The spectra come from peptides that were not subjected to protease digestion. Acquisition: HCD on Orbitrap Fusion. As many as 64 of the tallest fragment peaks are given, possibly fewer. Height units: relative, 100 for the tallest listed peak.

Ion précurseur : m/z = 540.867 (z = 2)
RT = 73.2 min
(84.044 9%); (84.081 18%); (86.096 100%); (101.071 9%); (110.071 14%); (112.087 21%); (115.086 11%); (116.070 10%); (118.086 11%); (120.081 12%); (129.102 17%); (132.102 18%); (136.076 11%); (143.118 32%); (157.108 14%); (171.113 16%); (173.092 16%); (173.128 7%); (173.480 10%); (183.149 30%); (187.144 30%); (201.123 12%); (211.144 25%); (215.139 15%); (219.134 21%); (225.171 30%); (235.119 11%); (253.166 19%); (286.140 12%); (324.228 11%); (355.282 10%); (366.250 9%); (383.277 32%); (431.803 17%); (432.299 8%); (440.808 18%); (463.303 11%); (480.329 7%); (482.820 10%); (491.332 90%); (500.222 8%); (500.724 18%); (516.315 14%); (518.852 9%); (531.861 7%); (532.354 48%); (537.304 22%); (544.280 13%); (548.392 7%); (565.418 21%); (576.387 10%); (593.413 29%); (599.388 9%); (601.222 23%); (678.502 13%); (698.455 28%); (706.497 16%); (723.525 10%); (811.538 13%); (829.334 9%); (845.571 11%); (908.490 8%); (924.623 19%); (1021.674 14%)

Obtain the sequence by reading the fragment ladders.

Precursor (2+) at m/z 540.867: neutral mass 1079.719 Da.

We read the y series from the C-terminus, starting from water plus a proton (19.018):
y1 118.086: +99.068 = V
y2 219.134: +101.048 = T
y? 698.455: +479.321 = a stretch of undetermined residues
y? 811.538: +113.083 = L/I
y? 924.623: +113.085 = L/I
Step from the final y ion to the whole peptide (MH+): 156.10 = R

b ladder as read from the N-terminus, with a proton (1.007) as the base:
b? 383.277: +382.270 = a stretch of undetermined residues
b? 480.329: +97.052 = P
b? 593.413: +113.084 = L/I
b? 706.497: +113.084 = L/I
End of the b ladder to MH+ - H2O: 356.22 = a stretch of undetermined residues

Across the two ladders, b 706.497 to the complement of y 219.134: 156.10 = R

Answer: the peptide is RLLPLLRTV, with calculated mass 1079.718 Da. The steps do not tell L from I, so the letters chosen there are not shown by the ladders.

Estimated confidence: 99%
Fragment ions:
ion	m/z
L/I immonium	86.096
R-NH3 immonium	112.087
y1	118.086
y2-H2O	201.123
y2	219.134
b2-NH3	253.166
LLP internal	324.228
a3	355.282
b3-NH3	366.250
b3	383.277
b7++	431.803
b4-NH3	463.303
b4	480.329
precursor-H2O++	531.861
precursor-NH3++	532.354
a5	565.418
b5-NH3	576.387
b5	593.413
a6	678.502
y6	698.455
b6	706.497
y7	811.538
b7-NH3	845.571
y8	924.623